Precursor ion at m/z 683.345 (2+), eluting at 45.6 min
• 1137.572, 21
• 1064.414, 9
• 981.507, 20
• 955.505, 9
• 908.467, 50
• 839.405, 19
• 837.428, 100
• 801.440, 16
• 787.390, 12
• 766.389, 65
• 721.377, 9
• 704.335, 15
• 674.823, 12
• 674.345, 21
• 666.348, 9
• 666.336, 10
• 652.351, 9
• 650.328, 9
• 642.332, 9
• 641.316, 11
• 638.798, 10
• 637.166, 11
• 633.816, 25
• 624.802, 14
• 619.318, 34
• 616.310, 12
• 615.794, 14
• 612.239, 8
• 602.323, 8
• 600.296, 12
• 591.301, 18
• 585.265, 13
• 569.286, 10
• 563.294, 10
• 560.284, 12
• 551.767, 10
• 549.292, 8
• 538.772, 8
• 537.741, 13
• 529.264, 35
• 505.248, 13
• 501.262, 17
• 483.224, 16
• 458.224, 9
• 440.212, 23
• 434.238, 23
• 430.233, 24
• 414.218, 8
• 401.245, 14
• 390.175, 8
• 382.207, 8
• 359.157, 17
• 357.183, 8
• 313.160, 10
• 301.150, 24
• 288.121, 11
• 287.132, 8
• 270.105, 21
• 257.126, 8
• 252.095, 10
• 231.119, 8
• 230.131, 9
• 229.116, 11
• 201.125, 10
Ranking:
- VEGTAAAFANTWK (99%)
Explained intensity: 54% | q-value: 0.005 | Specificity: one end was not made by the enzyme
Explained peaks: 201.13: a2, 229.12: b2, 288.12: EGT internal, 301.15: GTAA internal, 359.16: EGTA internal, 430.23: a5, 434.24: y3, 440.21: b5-H2O, 458.22: b5, 529.26: b6, 560.28: y11-H2O^2, 569.29: y11^2, 600.30: b7, 619.32: y5, 624.80: y12-H2O^2, 633.82: y12^2, 674.35: precursor-H2O^2, 674.82: precursor-NH3^2, 766.39: y6, 837.43: y7, 908.47: y8, 1137.57: y11

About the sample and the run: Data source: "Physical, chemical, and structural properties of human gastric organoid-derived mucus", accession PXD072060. The study's record names Homo sapiens and Sus scrofa domesticus. Digestion was done with trypsin. Spectra were acquired on Bruker Daltonics timsTOF series.